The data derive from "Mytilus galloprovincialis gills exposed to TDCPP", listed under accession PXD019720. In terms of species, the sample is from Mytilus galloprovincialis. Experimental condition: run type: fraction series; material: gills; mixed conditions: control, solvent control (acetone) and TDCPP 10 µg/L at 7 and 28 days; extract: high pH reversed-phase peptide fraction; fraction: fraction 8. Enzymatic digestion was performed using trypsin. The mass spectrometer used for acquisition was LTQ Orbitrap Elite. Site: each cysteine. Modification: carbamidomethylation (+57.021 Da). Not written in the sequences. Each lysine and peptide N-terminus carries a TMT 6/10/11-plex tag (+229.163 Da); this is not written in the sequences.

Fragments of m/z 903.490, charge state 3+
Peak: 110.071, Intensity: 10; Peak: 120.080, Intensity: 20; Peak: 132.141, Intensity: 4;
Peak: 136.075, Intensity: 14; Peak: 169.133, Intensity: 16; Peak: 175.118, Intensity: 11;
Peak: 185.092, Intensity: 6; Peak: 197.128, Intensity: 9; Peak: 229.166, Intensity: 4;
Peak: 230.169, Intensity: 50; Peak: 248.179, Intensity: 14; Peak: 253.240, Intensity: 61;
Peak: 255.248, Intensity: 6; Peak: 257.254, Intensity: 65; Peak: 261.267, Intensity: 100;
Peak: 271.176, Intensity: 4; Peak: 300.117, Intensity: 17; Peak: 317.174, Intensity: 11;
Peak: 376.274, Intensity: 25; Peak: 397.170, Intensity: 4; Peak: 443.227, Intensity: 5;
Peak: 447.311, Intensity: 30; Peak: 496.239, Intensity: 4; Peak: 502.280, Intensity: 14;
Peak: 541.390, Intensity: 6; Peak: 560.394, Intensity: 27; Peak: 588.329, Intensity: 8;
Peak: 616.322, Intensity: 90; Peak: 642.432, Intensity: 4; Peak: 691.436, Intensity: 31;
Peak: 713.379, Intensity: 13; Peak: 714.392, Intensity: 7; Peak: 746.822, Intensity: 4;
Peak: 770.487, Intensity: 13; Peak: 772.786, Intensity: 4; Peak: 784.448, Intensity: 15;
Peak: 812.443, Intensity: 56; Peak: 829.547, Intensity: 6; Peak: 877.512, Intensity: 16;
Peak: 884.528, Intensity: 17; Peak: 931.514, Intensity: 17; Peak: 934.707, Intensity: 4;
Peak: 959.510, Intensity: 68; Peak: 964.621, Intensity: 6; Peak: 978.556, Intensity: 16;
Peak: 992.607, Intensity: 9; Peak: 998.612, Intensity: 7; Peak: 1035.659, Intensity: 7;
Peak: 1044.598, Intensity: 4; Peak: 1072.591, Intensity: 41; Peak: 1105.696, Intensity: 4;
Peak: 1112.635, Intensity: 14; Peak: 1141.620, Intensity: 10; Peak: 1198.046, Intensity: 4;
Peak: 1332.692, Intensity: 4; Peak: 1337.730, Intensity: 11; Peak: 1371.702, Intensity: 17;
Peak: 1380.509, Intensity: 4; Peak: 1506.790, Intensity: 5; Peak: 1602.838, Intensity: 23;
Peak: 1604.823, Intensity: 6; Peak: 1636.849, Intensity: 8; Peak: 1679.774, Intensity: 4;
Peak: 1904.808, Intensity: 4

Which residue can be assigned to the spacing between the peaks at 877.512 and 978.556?
The spacing comes out at 101.044. That corresponds to threonine (T), residue mass 101.048.

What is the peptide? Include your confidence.
GTNNPVFLPSDPVYTWMLAK
Confidence: 99%

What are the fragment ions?
* 376.27 = y1+ +K
* 447.31 = y2+ +A
* 560.39 = y3+ +L
* 691.44 = y4+ +M
* 877.51 = y5+ +W
* 978.56 = y6+ +T
* 1141.62 = y7+ +Y
* 1337.73 = y9+ +PV
* 1636.85 = y12+ +PSD
* 502.28 = b3+ +GTN
* 616.32 = b4+ +N
* 713.38 = b5+ +P
* 812.44 = b6+ +V
* 959.51 = b7+ +F
* 1072.59 = b8+ +L
* 1371.70 = b11+ +PSD
* 588.33 = a4+
* 784.45 = a6+
* 931.51 = a7+
* 1044.60 = a8+
* 169.13 = int(PV-CO)
* 185.09 = int(PS)
* 197.13 = int(PV)
* 300.12 = int(PSD)
* 397.17 = int(PSDP)
* 496.24 = int(PSDPV)
* 120.08 = immonium F
* 136.08 = immonium Y
* 230.17 = whole tag

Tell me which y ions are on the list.
y1, y2, y3, y4, y5, y6, y7, y9 and y12.